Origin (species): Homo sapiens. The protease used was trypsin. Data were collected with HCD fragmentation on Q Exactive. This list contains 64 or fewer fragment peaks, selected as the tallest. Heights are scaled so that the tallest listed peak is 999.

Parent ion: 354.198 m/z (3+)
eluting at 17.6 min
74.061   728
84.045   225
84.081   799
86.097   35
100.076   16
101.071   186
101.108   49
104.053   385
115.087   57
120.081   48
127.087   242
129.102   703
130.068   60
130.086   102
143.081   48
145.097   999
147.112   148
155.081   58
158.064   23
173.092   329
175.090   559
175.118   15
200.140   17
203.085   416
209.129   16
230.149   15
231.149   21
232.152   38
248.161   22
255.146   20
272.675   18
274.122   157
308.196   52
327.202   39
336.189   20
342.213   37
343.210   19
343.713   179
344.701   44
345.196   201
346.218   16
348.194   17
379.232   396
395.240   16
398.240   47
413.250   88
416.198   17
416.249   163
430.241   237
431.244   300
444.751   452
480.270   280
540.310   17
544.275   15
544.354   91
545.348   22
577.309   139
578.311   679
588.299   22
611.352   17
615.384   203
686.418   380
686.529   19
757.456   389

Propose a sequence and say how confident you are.
- TAMAAAKAPTK (almost certain)

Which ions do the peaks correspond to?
{"74.061": "y1++", "84.081": "imm(K-NH3)", "101.108": "imm(K)", "104.053": "imm(M)", "115.087": "AA-CO internal", "129.102": "y1-H2O", "130.086": "y1-NH3", "143.081": "AA internal", "145.097": "a2", "147.112": "y1", "155.081": "b2-H2O", "173.092": "b2", "175.090": "AM-CO internal", "200.140": "AK internal", "203.085": "AM internal", "230.149": "y2-H2O", "248.161": "y2", "272.675": "y5++", "274.122": "AMA internal", "308.196": "y6++", "327.202": "y3-H2O", "342.213": "AAAK internal", "343.713": "y7++", "348.194": "p-H2O+++", "379.232": "y8++", "398.240": "y4-H2O", "416.249": "y4", "444.751": "y9++", "480.270": "y10++", "615.384": "y6", "686.418": "y7", "757.456": "y8"}

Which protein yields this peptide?
Large ribosomal subunit protein eL24 (RPL24, P83731), residues 125 to 135.

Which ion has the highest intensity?
For m/z 145.097, the assignment is a2: the first 2 residues (TA), charge 1+, minus CO.

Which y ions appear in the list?
y1, y2, y4, y5, y6, y7, y8, y9 and y10.